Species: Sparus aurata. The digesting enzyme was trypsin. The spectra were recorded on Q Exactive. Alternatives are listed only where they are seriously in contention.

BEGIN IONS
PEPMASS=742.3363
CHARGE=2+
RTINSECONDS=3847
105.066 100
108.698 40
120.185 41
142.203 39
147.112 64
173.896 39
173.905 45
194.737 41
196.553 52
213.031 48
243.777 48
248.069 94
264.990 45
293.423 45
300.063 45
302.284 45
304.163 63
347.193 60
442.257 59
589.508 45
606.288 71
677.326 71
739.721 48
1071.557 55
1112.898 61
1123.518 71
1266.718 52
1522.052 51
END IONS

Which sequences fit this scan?
SC[Carbamidomethyl]LGQNFAQMEAK
Probability correct: 99%

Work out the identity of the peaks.
147.11 y_1
248.07 b_2
347.19 y_3
606.29 y_5
677.33 y_6
1123.52 y_10

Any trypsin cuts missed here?
Missed cleavages: none.